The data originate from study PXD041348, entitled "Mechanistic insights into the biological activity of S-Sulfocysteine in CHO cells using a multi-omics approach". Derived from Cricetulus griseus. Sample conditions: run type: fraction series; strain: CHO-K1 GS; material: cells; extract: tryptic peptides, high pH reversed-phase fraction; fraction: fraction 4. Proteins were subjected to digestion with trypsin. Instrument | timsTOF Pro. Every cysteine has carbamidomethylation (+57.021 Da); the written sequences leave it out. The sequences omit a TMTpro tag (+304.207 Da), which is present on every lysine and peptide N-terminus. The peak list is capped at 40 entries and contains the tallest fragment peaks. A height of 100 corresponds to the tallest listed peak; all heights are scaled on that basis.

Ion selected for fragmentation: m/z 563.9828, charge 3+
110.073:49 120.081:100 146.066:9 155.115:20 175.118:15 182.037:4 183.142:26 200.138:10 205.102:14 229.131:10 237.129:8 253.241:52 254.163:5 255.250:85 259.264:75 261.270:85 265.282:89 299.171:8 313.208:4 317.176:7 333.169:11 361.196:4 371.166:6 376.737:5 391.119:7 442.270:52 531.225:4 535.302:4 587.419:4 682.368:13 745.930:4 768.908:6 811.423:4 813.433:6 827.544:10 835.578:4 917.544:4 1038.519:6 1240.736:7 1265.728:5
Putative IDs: {"HPINLEFFVNR": 0.99}
Mods: only the fixed ones
Elemental formula: C73[13C]7H121N19[15N]2O19
Cleavages seen: 6 of 10
Termini: one end was not made by the enzyme
Order not fixed by the main ion series: P2-I3, N4-L5, F8-N10
Annotated peaks:
* 110.073 = imm H
* 120.081 = imm F
* 175.118 = y1
* 333.169 = y5-NH3++
* 442.270 = b1
* 535.302 = y4
* 682.368 = y5
* 811.423 = y6
* 1038.519 = y8